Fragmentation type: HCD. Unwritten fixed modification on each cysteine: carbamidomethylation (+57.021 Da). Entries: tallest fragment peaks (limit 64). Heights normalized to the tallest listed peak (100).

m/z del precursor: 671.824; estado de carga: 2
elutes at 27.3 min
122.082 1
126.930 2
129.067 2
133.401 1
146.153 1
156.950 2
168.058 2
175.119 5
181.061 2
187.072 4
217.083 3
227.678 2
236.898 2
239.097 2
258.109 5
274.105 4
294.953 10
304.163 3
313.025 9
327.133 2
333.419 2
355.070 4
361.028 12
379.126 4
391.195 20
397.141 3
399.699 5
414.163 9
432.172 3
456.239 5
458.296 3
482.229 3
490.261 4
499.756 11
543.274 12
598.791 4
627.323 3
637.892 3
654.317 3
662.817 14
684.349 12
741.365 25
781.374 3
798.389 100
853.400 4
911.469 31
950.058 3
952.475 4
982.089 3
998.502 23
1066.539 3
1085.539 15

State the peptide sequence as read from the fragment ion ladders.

The precursor, m/z 671.824 with charge state 2+, has neutral mass 1341.633 Da.

y fragments, read from the C-terminus, starting with one water and one proton (19.018):
y1 175.119: +156.101 = R
y2 304.163: +129.044 = E
y3 391.195: +87.032 = S
y4 490.261: +99.066 = V
y5 627.323: +137.062 = H
y6 684.349: +57.026 = G
y7 741.365: +57.016 = G
y8 798.389: +57.024 = G
y9 911.469: +113.080 = L/I
y10 998.502: +87.033 = S
y11 1085.539: +87.037 = S
From the end of the y ladder to the whole peptide (MH+): 257.10 = perhaps A + W, or C(+57.02) + P, or E + Q (order unknown)

Take a proton (1.007) as the start and read the b series from the N-terminus:
b(n) 129.067: +128.060 = perhaps Q, or A + G (order unknown)
b(n) 258.109: +129.042 = tentatively E
b(n) 432.172: +174.063 = tentatively S + S

Reading, N- to C-terminus: [gap 128.060][gap 129.042]SSLGGGHVSER (unresolved stretches are given as masses). L stands for leucine or isoleucine, which have the same mass.

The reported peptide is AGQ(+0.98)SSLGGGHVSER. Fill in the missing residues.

AG accounts for the 128.060 gap (calc. 128.059).
Q(+0.98) accounts for the 129.042 gap (calc. 129.043).
The whole peptide comes to 1341.627 Da, against 1341.633 measured.

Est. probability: 99%
Interpreted peaks:
798.389 y(8)
911.469 y(9)
741.365 y(7)
998.502 y(10)
391.195 y(3)
1085.539 y(11)
662.817 precursor-18^2+
543.274 y(11)^2+
684.349 y(6)
499.756 y(10)^2+
414.163 b(5)-18
456.239 y(9)^2+
399.699 y(8)^2+
258.109 b(3)
175.119 y(1)
274.105 internal GQ(+0.98)S
187.072 internal GQ(+0.98)
490.261 y(4)
598.791 y(12)-18^2+
217.083 internal Q(+0.98)S
304.163 y(2)
627.323 y(5)
432.172 b(5)
129.067 b(2)
327.133 b(4)-18